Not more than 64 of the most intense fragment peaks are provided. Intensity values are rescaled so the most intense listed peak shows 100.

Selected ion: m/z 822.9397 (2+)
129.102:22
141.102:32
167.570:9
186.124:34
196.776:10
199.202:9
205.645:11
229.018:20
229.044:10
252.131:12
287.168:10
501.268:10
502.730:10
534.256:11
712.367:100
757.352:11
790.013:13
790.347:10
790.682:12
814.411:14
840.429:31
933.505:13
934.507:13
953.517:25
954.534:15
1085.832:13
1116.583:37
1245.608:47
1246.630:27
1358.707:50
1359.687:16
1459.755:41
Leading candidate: (cam)-KTIEYLQPNPASRA (medium, 75%); K(cam)TIEYLQPNPASRA (very low, 15%)
The fragments leave the site open.
Protein's organism: Homo sapiens
Observed mass: 1643.865 Da
Fragment assignments (best match):
186.12  b_1
287.17  b_2
534.26  int EYLQ
712.37  y_7
840.43  y_8
933.51  b_7
934.51  b_7+i
953.52  y_9
1116.58  y_10
1245.61  y_11
1358.71  y_12
1459.76  y_13

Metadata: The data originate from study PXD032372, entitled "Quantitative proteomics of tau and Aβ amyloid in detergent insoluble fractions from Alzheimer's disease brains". The sample material stems from Homo sapiens. Experimental condition: material: frontal cortex; clinical group: Alzheimer's disease. Protein cleavage by Lys-N. These are HCD spectra acquired on Orbitrap Eclipse.